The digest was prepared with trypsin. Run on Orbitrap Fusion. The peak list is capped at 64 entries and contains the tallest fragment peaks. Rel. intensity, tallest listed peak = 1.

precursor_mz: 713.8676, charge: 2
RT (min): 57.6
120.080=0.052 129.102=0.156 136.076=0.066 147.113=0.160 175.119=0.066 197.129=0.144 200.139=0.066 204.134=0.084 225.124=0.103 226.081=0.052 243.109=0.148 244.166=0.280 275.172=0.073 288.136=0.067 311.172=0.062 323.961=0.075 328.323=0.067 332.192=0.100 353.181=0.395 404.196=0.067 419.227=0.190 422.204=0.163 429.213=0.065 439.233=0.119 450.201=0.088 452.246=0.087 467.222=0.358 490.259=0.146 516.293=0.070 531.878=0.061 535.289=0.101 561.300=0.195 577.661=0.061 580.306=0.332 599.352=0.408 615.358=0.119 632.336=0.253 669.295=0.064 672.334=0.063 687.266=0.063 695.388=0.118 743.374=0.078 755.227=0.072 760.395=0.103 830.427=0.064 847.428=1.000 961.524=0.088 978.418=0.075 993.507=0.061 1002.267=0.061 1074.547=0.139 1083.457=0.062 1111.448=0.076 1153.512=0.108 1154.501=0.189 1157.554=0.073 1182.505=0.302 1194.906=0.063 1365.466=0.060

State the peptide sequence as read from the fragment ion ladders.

The precursor ion at m/z 713.8676 carries charge 2+, so its neutral mass is 1425.721 Da.

Start at 19.018 (water plus a proton) and follow the y series from the C-terminus:
y1 147.113: +128.095 = K
y ion 275.172: +128.059 = perhaps Q, or A + G (order unknown)
y ion 332.192: +57.020 = G
y ion 419.227: +87.035 = S
y ion 490.259: +71.032 = A
y ion 561.300: +71.041 = A
y ion 632.336: +71.036 = A
y ion 760.395: +128.059 = Q
y ion 847.428: +87.033 = S
y ion 1074.547: +227.119 = perhaps A + R, or L/I + N, or Q + V (order unknown)
MH+ - last y ion: 352.18 = an unresolved gap

b ions, from the N-terminus, starting at a proton (1.007):
b ion 225.124: +224.117 = an unresolved gap
b ion 353.181: +128.057 = Q
b ion 467.222: +114.041 = N
b ion 580.306: +113.084 = L/I

Result: (224.117 Da)QNLSQAAASG(128.059 Da)K, incomplete where a mass is shown. Leu and Ile weigh the same, so both are written L.

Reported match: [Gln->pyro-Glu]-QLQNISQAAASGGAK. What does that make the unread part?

The gap of 224.117 is [Gln->pyro-Glu]-QL, calculated 224.116.
The gap of 128.059 is GA, calculated 128.059.
The whole peptide comes to 1425.721 Da, against 1425.721 measured.

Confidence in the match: 99%
Fragment matches: 129.102 -> y1-H2O | 147.113 -> y1 | 197.129 -> a2 | 200.139 -> y2-H2O | 225.124 -> b2 | 243.109 -> int QN | 275.172 -> y3 | 332.192 -> y4 | 353.181 -> b3 | 419.227 -> y5 | 439.233 -> a4 | 450.201 -> b4-NH3 | 467.222 -> b4 | 490.259 -> y6 | 561.300 -> y7 | 580.306 -> b5 | 632.336 -> y8 | 743.374 -> y9-NH3 | 760.395 -> y9 | 847.428 -> y10 | 1074.547 -> y12